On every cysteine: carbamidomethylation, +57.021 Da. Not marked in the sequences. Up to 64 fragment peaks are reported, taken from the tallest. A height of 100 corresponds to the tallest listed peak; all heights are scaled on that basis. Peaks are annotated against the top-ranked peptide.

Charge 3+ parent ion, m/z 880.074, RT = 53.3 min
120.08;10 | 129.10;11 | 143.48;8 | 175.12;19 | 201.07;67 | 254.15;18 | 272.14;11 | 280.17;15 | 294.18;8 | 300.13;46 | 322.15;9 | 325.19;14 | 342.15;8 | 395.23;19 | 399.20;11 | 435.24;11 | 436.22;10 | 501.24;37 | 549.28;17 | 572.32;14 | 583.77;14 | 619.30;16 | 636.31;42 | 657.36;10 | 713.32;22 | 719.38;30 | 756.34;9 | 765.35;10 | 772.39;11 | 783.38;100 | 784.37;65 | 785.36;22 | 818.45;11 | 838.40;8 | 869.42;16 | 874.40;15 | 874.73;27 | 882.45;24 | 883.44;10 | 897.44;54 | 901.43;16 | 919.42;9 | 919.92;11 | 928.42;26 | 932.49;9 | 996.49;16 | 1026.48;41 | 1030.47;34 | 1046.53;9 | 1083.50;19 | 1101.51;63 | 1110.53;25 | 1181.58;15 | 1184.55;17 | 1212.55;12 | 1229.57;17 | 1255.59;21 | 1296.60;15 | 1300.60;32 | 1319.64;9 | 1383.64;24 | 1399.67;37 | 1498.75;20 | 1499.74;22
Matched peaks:
- 175.12: y1 +R
- 322.15: y2 +M[Oxidation]
- 435.24: y3 +L
- 549.28: y4 +N
- 636.31: y5 +S
- 783.38: y6 +F
- 882.45: y7 +V
- 996.49: y8 +N
- 1110.53: y9 +N
- 1181.58: y10 +A
- 1296.60: y11 +D
- 1383.64: y12 +S
- 501.24: b4
- 713.32: b6 +PD
- 897.44: b8 +AI
- 1026.48: b9 +E
- 1083.50: b10 +G
- 1184.55: b11 +T
- 1255.59: b12 +A
- 928.42: b18^2
- 572.32: y5-CH4SO
- 719.38: y6-CH4SO
- 818.45: y7-CH4SO
- 932.49: y8-CH4SO
- 1319.64: y12-CH4SO
- 583.77: b11-H2O^2
- 919.42: b18-H2O^2
- 874.40: prec-NH3^3
- 120.08: immonium F
- 874.73: prec-NH3^3+i
- 919.92: b18-H2O^2+i
Assignment: RTQDPDAIEGTASDANNVFSNLM[Oxidation]R [0.99]
Theoretical neutral mass: 2637.2089 Da
Cleavages seen: 18 of 23
Protein: Condensin complex subunit dpy-26 (dpy-26, G5EGE9)
Protein's organism: Caenorhabditis elegans
Neutral mass: 2637.200 Da

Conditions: This one is from Caenorhabditis elegans. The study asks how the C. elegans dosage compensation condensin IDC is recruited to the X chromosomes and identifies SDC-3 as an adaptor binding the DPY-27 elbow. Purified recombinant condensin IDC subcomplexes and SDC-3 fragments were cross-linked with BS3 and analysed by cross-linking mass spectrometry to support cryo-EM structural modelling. Conditions of this sample: treatment: BS3 cross-linking; dose: 0.5 mM BS3; extract: in-gel trypsin digest of cross-linked bands. Protein digestion was performed with trypsin. These spectra were measured on Orbitrap Ascend.